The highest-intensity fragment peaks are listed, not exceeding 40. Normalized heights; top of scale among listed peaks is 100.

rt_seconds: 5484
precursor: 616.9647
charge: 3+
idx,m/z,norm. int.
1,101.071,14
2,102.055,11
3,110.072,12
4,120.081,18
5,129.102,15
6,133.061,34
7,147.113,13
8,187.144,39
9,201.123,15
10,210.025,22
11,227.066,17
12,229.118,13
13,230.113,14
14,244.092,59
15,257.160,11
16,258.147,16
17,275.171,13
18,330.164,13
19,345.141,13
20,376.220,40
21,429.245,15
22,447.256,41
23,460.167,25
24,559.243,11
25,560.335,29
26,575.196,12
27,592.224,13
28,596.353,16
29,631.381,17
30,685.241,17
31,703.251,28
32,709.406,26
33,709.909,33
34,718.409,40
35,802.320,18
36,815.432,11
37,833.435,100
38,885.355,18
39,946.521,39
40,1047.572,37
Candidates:
  DQTDDQVTIDSALATQK [firm, 99%]
Modifications: none
Formula: C75H125N21O33
Calculated monoisotopic mass: 1847.8749 Da
Precursor mass error: -1.4 ppm
Matched intensity: 75%
Cleavages seen: 15 of 16
Protein match: Isocitrate dehydrogenase [NADP], mitochondrial (IDH2, P48735)
Protein's organism: Homo sapiens
Order not fixed by the main ion series: D1-Q2
Marked peaks: 101.071 Imm-Q, 129.102 y1-H2O, 147.113 y1, 201.123 internal VT, 227.066 b2-NH3, 229.118 internal ID, 230.113 internal QT, 244.092 b2, 257.160 y2-H2O, 258.147 y2-NH3, 275.171 y2, 330.164 internal TID, 345.141 b3, 376.220 y3, 429.245 y4-H2O, 447.256 y4, 460.167 b4, 560.335 y5, 575.196 b5, 631.381 y6, 685.241 b6-H2O, 703.251 b6, 718.409 y7, 802.320 b7, 815.432 y8-H2O, 833.435 y8, 885.355 b8-H2O, 946.521 y9, 1047.572 y10

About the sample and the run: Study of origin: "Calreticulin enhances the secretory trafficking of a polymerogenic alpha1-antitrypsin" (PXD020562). Sample: Homo sapiens. The sample: strain: Huh7.5; material: hepatoma cells; treatment: transfected with eYFP-ATZ; extract: GFP-Trap pull-down of eYFP-ATZ. Digest: trypsin. The peptide ions were fragmented by HCD.